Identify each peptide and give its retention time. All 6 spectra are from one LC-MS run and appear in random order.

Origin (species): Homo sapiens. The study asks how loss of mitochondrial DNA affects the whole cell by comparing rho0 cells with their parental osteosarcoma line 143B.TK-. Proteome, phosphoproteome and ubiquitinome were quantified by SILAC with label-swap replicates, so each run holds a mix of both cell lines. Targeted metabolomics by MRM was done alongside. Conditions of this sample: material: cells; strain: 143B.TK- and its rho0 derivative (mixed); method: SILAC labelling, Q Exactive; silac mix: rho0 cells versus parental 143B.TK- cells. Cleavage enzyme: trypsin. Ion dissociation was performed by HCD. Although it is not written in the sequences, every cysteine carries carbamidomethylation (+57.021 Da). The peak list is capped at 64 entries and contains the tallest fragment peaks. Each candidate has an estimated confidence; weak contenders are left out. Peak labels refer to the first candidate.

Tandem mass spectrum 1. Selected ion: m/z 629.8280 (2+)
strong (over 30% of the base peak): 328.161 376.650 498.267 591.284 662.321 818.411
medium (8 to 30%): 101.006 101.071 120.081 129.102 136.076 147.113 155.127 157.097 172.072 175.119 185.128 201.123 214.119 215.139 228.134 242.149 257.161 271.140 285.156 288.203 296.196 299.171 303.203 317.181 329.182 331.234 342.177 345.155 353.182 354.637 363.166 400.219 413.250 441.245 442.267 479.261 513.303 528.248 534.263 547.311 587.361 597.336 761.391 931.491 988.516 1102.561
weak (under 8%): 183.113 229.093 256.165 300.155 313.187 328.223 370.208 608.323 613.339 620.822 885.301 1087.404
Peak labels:
| m/z | ion |
|---|---|
| 129.102 | a1 |
| 157.097 | b1 |
| 172.072 | GN internal |
| 175.119 | y1 |
| 214.119 | b2 |
| 228.134 | GGL internal |
| 229.093 | GGN internal |
| 271.140 | b3 |
| 285.156 | GGGL internal |
| 328.161 | b4 |
| 413.250 | a5 |
| 441.245 | b5 |
| 498.267 | b6 |
| 534.263 | y5 |
| 591.284 | y6 |
| 597.336 | b7 |
| 620.822 | parent-H2O(2+) |
| 662.321 | y7 |
| 761.391 | y8 |
| 818.411 | y9 |
| 931.491 | y10 |
| 988.516 | y11 |
| 1102.561 | y13 |
Likeliest peptide: [+43.0058]-LGGGLGVAGGNSTR - 99%
Retention time: 102.3 min

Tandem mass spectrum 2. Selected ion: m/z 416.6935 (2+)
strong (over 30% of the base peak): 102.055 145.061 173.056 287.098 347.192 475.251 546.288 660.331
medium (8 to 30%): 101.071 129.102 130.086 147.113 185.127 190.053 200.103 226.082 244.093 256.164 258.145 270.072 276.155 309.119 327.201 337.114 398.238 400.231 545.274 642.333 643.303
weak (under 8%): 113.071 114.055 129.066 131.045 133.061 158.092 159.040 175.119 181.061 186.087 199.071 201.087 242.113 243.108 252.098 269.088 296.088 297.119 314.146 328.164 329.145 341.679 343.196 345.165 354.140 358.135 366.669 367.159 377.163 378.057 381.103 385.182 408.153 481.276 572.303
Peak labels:
| m/z | ion |
|---|---|
| 101.071 | AG-CO internal |
| 102.055 | imm(E) |
| 129.066 | AG internal |
| 129.102 | y1-H2O |
| 130.086 | y1-NH3 |
| 145.061 | a1 |
| 147.113 | y1 |
| 158.092 | NA-CO internal |
| 173.056 | b1 |
| 186.087 | NA internal |
| 200.103 | AGA internal |
| 201.087 | AE internal |
| 243.108 | NAG internal |
| 258.145 | y2-H2O |
| 269.088 | b2-H2O |
| 270.072 | b2-NH3 |
| 276.155 | y2 |
| 287.098 | b2 |
| 314.146 | NAGA internal |
| 329.145 | GAAE internal |
| 347.192 | y3 |
| 358.135 | b3 |
| 475.251 | y5 |
| 546.288 | y6 |
| 643.303 | y7-NH3 |
| 660.331 | y7 |
Likeliest peptide: [+43.0058]-ENAGAAEK - 99%
Retention time: 20.1 min

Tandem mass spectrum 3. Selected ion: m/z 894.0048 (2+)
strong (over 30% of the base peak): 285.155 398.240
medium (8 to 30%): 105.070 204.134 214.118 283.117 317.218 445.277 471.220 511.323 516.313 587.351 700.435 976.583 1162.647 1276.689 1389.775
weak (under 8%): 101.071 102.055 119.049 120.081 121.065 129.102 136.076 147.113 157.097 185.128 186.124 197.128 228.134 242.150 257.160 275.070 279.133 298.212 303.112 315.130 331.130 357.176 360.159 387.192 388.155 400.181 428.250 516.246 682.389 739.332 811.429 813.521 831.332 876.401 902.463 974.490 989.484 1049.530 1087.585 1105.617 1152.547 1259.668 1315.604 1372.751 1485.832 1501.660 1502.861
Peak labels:
| m/z | ion |
|---|---|
| 101.071 | imm(Q) |
| 102.055 | imm(E) |
| 129.102 | y1-H2O |
| 136.076 | imm(Y) |
| 147.113 | y1 |
| 185.128 | LA internal |
| 186.124 | a2 |
| 204.134 | y2 |
| 214.118 | b2 |
| 228.134 | LN internal |
| 242.150 | QL internal |
| 257.160 | a3 |
| 285.155 | b3 |
| 298.212 | LAL internal |
| 317.218 | y3 |
| 398.240 | b4 |
| 428.250 | y4-NH3 |
| 445.277 | y4 |
| 511.323 | b5 |
| 516.313 | y5 |
| 587.351 | y6 |
| 682.389 | b7 |
| 700.435 | y7 |
| 811.429 | b8 |
| 813.521 | y8 |
| 974.490 | b9 |
| 976.583 | y9 |
| 1087.585 | b10 |
| 1105.617 | y10 |
| 1162.647 | y11 |
| 1259.668 | y12-NH3 |
| 1276.689 | y12 |
| 1372.751 | y13-NH3 |
| 1389.775 | y13 |
| 1485.832 | y14-NH3 |
| 1502.861 | y14 |
Likeliest peptide: [+43.0058]-GLALLNGEYLLAAQLGK - 99%
Retention time: 200.6 min

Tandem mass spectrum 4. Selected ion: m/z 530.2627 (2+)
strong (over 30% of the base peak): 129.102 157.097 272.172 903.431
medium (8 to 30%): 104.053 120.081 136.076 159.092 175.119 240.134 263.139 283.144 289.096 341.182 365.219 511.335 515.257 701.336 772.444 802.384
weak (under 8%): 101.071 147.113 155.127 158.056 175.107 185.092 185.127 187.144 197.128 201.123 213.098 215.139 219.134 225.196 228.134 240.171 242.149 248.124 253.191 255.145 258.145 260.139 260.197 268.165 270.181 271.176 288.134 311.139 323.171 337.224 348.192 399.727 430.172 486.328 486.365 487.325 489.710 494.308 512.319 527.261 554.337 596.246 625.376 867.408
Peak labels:
| m/z | ion |
|---|---|
| 101.071 | imm(Q) |
| 129.102 | a1 |
| 157.097 | b1 |
| 159.092 | imm(W) |
| 175.119 | y1 |
| 240.134 | b2-H2O |
| 255.145 | y2-NH3 |
| 258.145 | b2 |
| 260.139 | TW-CO internal |
| 272.172 | y2 |
| 288.134 | TW internal |
| 341.182 | b3-H2O |
| 430.172 | WQD internal |
| 515.257 | y4 |
| 527.261 | b4-H2O |
| 701.336 | y5 |
| 802.384 | y6 |
| 903.431 | y7 |
Likeliest peptide: [+43.0058]-ITTWQDPR - 99%
Retention time: 117.3 min

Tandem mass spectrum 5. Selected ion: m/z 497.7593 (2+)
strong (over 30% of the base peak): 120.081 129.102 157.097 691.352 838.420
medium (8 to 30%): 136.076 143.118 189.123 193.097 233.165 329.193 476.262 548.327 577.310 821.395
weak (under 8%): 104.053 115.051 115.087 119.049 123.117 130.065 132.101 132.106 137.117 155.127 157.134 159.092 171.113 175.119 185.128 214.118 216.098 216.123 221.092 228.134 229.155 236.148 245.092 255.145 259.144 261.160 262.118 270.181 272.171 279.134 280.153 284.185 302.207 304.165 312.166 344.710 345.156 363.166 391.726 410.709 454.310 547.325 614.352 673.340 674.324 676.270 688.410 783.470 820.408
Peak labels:
| m/z | ion |
|---|---|
| 120.081 | imm(F) |
| 129.102 | a1 |
| 157.097 | b1 |
| 175.119 | y1 |
| 216.098 | NT internal |
| 255.145 | y2-NH3 |
| 262.118 | FN internal |
| 272.171 | y2 |
| 280.153 | y5-H2O(2+) |
| 304.165 | b2 |
| 312.166 | y3-NH3 |
| 329.193 | y3 |
| 345.156 | FNT-H2O internal |
| 363.166 | FNT internal |
| 410.709 | y7-H2O(2+) |
| 476.262 | y4 |
| 577.310 | y5 |
| 673.340 | y6-H2O |
| 674.324 | y6-NH3 |
| 691.352 | y6 |
| 821.395 | y7-NH3 |
| 838.420 | y7 |
Likeliest peptide: [+43.0058]-IFNTFGPR - 99%
Retention time: 178.9 min

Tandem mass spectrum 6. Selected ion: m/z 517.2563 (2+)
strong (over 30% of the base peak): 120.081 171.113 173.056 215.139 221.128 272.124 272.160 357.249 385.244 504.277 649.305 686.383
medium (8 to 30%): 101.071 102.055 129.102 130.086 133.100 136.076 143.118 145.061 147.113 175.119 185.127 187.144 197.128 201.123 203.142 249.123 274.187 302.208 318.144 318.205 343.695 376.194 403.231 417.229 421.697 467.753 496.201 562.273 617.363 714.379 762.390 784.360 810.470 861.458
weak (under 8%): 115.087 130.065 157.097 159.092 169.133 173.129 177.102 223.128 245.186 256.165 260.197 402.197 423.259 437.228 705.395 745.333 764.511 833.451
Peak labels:
| m/z | ion |
|---|---|
| 102.055 | imm(E) |
| 145.061 | a1 |
| 159.092 | imm(W) |
| 173.056 | b1 |
| 175.119 | y1 |
| 272.124 | b2 |
| 376.194 | y4 |
| 562.273 | y5 |
| 649.305 | y6 |
| 762.390 | y7 |
| 784.360 | b7-H2O |
| 861.458 | y8 |
Likeliest peptide: [+43.0058]-EVISWGSGR - 99%
Retention time: 123.1 min